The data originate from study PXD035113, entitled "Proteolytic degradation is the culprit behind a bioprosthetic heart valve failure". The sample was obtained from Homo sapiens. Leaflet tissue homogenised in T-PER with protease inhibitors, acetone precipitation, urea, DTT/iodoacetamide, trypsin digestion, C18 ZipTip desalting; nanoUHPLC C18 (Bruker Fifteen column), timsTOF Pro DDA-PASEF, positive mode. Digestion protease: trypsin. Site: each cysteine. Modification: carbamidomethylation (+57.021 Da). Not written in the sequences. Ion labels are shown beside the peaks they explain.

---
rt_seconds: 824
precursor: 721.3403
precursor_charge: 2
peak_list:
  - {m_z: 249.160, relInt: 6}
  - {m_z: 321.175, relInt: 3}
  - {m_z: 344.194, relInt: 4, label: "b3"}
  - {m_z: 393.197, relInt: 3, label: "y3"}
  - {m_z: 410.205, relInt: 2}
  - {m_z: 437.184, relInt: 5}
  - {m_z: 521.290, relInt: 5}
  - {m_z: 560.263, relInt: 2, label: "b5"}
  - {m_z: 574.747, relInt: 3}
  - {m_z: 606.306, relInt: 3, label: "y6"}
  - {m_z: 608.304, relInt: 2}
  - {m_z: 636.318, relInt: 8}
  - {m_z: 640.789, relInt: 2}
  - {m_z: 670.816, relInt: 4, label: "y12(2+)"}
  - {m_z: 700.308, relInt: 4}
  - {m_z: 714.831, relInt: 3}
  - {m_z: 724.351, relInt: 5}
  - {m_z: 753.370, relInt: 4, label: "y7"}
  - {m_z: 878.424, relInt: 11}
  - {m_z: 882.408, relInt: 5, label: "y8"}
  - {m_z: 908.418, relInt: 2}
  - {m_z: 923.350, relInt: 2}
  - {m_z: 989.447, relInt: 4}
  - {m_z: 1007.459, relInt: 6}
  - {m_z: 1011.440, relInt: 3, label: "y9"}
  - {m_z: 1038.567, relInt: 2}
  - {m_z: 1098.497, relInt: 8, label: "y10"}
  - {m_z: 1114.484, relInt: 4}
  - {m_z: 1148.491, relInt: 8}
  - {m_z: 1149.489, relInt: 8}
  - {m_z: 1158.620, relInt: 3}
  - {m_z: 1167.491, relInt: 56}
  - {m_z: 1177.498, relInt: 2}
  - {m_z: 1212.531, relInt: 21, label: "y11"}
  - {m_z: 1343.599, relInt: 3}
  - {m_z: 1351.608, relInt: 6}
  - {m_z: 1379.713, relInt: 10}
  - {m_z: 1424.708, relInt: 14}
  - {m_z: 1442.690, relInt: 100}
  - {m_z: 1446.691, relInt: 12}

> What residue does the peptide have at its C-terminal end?
Arginine (R).

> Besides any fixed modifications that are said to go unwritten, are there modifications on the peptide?
No modification to report.

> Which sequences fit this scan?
{"TKNSEEFAAAMSR": "almost certain"}
Likely also present: YICENQDSISSK, 2+, precursor 722.32. Ions: y3 321.18, b3 437.18, y5 521.29, y6 636.32, y8 878.42, b7 923.35, y9 1007.46, y10 1167.49